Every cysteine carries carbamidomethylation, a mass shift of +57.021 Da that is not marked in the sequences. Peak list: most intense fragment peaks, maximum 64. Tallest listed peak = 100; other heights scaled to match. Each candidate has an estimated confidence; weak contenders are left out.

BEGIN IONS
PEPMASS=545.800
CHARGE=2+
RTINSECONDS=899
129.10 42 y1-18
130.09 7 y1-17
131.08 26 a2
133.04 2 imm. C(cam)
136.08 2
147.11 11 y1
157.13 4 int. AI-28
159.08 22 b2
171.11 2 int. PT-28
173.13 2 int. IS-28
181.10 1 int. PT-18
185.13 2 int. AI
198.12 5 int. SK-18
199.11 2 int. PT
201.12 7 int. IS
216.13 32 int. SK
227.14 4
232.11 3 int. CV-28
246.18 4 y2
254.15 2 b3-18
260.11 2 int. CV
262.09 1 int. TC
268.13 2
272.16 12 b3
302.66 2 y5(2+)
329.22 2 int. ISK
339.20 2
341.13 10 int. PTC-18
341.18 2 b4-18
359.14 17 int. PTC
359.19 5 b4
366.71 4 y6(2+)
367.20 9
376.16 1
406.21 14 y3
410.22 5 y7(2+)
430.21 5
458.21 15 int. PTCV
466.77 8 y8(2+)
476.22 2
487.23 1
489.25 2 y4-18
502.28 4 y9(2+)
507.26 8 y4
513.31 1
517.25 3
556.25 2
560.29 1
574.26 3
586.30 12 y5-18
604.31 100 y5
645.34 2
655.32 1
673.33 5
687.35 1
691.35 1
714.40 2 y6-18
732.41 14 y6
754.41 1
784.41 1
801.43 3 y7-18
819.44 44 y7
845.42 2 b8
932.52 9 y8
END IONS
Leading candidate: SAISKPTCVK - secure, 99%
PTMs: only the fixed ones | Formula: C46H83N13O15S | Monoisotopic mass: 1089.5852 Da | Neutral mass: 1089.585 Da | Order not shown by the fragments: none

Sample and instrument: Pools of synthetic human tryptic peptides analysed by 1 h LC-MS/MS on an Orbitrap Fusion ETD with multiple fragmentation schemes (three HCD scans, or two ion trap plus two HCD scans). The sample: run type: standard. Fragmentation by HCD. Material: synthetic peptides.